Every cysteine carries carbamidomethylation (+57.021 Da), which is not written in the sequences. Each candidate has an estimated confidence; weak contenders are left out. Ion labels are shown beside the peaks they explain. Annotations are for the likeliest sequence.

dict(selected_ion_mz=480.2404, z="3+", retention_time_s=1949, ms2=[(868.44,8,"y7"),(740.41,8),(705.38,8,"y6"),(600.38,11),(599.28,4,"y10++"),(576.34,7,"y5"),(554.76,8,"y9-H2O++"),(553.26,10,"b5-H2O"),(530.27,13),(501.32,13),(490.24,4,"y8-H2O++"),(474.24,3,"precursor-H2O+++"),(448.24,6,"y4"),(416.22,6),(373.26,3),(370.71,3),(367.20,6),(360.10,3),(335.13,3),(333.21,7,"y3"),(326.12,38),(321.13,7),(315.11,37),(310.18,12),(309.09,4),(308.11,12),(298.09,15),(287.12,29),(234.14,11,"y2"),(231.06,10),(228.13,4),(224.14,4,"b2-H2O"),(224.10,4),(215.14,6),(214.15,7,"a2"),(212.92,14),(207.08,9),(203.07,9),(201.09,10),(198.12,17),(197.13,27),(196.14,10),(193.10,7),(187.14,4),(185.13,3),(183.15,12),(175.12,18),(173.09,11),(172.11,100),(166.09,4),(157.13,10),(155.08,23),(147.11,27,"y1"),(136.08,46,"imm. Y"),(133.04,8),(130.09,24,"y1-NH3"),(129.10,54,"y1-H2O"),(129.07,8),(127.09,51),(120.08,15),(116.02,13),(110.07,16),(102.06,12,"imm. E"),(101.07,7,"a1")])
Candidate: QLAEEYEKDVSK (0.99)
PTMs: none | Chemical formula: C62H99N15O24 | Precursor error: +0.4 ppm | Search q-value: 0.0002 | From protein: EF-hand domain-containing protein (DPMN_034142, A0A9D4M6Z6) | Residues: 8-19 | Order not shown by the fragments: Q1-L2, A3-E5

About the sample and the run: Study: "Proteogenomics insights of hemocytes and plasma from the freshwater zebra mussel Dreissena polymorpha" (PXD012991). The biological source of the sample is Dreissena polymorpha. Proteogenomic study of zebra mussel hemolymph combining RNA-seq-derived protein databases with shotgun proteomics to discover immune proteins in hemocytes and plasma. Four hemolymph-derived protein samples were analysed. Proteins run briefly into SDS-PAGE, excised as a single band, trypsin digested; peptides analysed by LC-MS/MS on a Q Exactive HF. Protease used: trypsin.